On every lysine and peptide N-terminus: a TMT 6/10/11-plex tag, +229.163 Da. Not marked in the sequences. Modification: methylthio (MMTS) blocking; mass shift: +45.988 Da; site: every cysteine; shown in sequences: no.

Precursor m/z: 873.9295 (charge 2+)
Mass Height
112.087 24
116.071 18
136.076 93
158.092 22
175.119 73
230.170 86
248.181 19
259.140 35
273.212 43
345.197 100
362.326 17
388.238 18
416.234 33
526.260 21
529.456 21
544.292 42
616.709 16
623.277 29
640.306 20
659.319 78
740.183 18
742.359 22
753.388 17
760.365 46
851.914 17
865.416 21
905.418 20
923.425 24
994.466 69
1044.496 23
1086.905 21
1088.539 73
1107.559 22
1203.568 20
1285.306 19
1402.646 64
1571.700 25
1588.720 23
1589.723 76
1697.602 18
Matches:
1) DAQDTYAINSYTR [very strong]
Modifications: only the fixed ones
Formula: C72[13C]4H116N19[15N]O27
Calculated monoisotopic mass: 1745.8423 Da
Mass error: +1.2 ppm
Cleavages seen: 10 of 12
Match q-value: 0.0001
From protein: Acetyl-CoA acetyltransferase, mitochondrial (ACAT1, G1SIJ2)
Species: Oryctolagus cuniculus
Observed mass: 1745.844 Da
Residues whose order the peaks leave open: S10-T12
Labelled peaks:
- 345.197: b1
- 136.076: imm Y
- 230.170: cleaved tag
- 659.319: b4
- 1088.539: y9
- 175.119: y1
- 994.466: b7
- 1402.646: y12
- 760.365: b5
- 544.292: b3
- 259.140: y2-NH3
- 416.234: b2
- 623.277: y5-NH3
- 923.425: b6
- 112.087: imm R-NH3
- 742.359: b5-H2O
- 158.092: y1-NH3
- 1107.559: b8
- 526.260: y4
- 865.416: precursor-NH3²⁺
- 905.418: b6-H2O
- 1203.568: y10
- 640.306: y5
- 388.238: a2
- 753.388: y6

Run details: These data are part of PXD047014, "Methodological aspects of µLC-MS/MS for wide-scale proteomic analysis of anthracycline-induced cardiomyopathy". Material from Oryctolagus cuniculus was analysed. LV myocardium lysed in SDC/urea, TCEP/MMTS, acetone precipitation, Lys-C/trypsin digestion, TMT 10-plex labelling and pooling, high-pH reversed-phase fractionation, microflow (HALO C18, 1 mm) or nanoflow LC on Q Exactive Plus, positive mode MS2. The sample: strain: New Zealand White; material: left ventricular myocardium; tmt channels: daunorubicin-treated and saline control, 3 animals each. Enzyme used for proteolysis: trypsin. Fragmentation technique: HCD.